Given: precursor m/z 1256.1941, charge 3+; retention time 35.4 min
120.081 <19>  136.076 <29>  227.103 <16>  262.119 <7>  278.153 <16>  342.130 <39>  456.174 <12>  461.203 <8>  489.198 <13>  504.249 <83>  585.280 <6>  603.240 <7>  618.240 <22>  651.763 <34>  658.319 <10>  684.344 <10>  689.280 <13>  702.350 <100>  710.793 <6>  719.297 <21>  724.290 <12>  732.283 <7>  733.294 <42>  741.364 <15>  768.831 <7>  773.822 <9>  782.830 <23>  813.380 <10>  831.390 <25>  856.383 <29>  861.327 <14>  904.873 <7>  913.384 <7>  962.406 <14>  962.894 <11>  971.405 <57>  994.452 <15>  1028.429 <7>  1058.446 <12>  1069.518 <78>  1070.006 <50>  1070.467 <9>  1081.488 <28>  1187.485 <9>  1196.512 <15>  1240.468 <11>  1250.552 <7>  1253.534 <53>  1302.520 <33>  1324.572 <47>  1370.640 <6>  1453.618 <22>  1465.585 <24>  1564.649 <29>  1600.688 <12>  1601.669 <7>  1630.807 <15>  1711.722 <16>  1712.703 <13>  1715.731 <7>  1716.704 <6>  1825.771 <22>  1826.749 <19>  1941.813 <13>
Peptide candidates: {"GEQGGRGVDSDEDYVFNPEDFEAGDSYEPTPEMK": 0.99}
Molecular formula: C160H228N40O64S; Calculated monoisotopic mass: 3765.5537 Da; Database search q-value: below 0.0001; Measured neutral mass: 3765.560 Da; Order not fixed by the main ion series: G1-R6, G7-V8, S10-D11, P18-D20, P29-T30, P31-E32, M33-K34
What each peak is:
* 120.081 = imm F
* 136.076 = imm Y
* 227.103 = internal-PE
* 262.119 = internal-FN
* 278.153 = y2
* 342.130 = internal-PED
* 456.174 = internal-NPED
* 489.198 = internal-PEDF
* 504.249 = y4
* 585.280 = b6
* 618.240 = internal-PEDFE
* 651.763 = b13²⁺
* 684.344 = y6-H2O
* 689.280 = internal-PEDFEA
* 702.350 = y6
* 724.290 = b14-H2O²⁺
* 733.294 = b14²⁺
* 741.364 = b8
* 773.822 = b15-H2O²⁺
* 782.830 = b15²⁺
* 813.380 = y7-H2O
* 831.390 = y7
* 856.383 = b9
* 904.873 = b17-NH3²⁺
* 913.384 = b17²⁺
* 962.406 = y17-H2O²⁺
* 962.894 = y17-NH3²⁺
* 971.405 = y17²⁺
* 994.452 = y8
* 1028.429 = y18²⁺
* 1058.446 = b11
* 1081.488 = y9
* 1187.485 = b12
* 1196.512 = y10
* 1253.534 = y11
* 1302.520 = b13
* 1324.572 = y12
* 1453.618 = y13
* 1465.585 = b14
* 1564.649 = b15
* 1600.688 = y14
* 1711.722 = b16
* 1825.771 = b17
* 1826.749 = y16-H2O
* 1941.813 = y17

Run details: The sample was taken from Akkermansia muciniphila ATCC BAA-835. Experimental condition: strain: MucT (ATCC BAA-835); material: cells; medium: basal medium; treatment: vehicle control; time: 12 h. enzyme=trypsin. The instrument was Orbitrap Exploris 480, and the fragmentation method was HCD.